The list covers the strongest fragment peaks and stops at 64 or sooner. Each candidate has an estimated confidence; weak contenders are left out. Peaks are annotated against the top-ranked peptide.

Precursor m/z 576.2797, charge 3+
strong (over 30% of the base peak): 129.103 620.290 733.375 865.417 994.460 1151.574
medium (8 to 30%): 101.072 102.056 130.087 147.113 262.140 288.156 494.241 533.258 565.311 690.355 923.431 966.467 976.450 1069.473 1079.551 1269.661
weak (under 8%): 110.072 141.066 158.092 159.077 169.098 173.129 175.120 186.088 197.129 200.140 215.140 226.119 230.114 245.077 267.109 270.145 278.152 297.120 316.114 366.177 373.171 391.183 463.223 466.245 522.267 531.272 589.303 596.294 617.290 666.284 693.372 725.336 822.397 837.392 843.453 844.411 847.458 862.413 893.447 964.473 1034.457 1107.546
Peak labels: 102.056 [Imm-E], 110.072 [Imm-H], 129.103 [y1-18], 130.087 [y1-17], 141.066 [internal SA-18], 147.113 [y1], 159.077 [internal SA], 186.088 [internal GAG], 200.140 [b2], 230.114 [internal SAA], 245.077 [internal DE], 262.140 [y2], 267.109 [internal EH], 316.114 [internal AED], 366.177 [internal EHV], 373.171 [y3-18], 391.183 [y3], 466.245 [b4], 533.258 [y5], 565.311 [b5], 620.290 [y6], 693.372 [b7], 733.375 [y7], 844.411 [y8-18], 862.413 [y8], 865.417 [b9], 966.467 [a10], 976.450 [b10-18], 994.460 [b10], 1034.457 [y10], 1079.551 [a11], 1107.546 [b11]
Candidate: AKEHVGAGDEISAAEDK
Reliability: very strong
Runners-up: none close
Mods: none
Formula: C71H115N21O29
Calculated mass: 1725.8170 Da
Precursor error: +0.2 ppm
Matched intensity: 67%
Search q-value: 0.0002
Protein: Nodulin-like domain-containing protein (Tb07.2F2.90, Q57VL5)
Residues whose order the peaks leave open: A1-K2, E3-H4, G6-A7, G8-D9

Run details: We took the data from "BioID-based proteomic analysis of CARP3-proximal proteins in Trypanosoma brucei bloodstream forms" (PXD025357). The sample is from Trypanosoma brucei. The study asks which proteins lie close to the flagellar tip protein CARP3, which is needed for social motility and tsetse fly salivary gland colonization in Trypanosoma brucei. Sample details: material: cells; time: bloodstream form. Digested with trypsin. Acquisition instrument: Q Exactive. Multiply charged fragments may be listed at their singly charged m/z, since the data were charge-deconvoluted.